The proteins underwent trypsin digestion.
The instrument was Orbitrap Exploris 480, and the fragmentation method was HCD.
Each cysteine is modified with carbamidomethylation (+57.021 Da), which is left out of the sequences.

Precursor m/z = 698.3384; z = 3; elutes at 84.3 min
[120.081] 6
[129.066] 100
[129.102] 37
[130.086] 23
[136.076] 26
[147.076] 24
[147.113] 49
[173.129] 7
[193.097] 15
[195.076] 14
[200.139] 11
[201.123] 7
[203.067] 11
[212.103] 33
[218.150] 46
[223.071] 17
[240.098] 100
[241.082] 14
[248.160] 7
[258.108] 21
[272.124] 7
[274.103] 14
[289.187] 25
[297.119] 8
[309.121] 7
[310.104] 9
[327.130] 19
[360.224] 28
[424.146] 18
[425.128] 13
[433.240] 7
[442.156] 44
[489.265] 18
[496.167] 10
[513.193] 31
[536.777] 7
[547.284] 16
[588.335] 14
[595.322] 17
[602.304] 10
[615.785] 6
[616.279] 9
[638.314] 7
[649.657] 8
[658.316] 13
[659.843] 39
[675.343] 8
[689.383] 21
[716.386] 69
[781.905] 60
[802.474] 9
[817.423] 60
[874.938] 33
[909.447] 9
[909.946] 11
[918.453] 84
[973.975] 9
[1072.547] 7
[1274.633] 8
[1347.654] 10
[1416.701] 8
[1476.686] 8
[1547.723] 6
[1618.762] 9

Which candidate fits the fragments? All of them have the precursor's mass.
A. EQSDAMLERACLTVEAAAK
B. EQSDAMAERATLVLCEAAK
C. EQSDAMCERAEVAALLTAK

A
Ion types: b and y; matched: 16 for A, 9 for B and 8 for C.

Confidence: 99%
What each peak is: y1 at 147.113, y2 at 218.150, y3 at 289.187, y4 at 360.224, y5 at 489.265, y6 at 588.335, y7 at 689.383, y8 at 802.474, y11^2+ at 595.322, y12^2+ at 659.843, y13^2+ at 716.386, y14^2+ at 781.905, y15^2+ at 817.423, y16^2+ at 874.938, y17^2+ at 918.453, b2 at 258.108, y1-H2O at 129.102, y1-NH3 at 130.086, y2-H2O at 200.139, y2-NH3 at 201.123, y17-H2O^2+ at 909.447, y17-NH3^2+ at 909.946, y18-NH3^2+ at 973.975, b2-H2O at 240.098, b2-NH3 at 241.082, b3-H2O at 327.130, b4-H2O at 442.156, b5-H2O at 513.193, int. SD at 203.067, int. EAA at 272.124, int. SDA at 274.103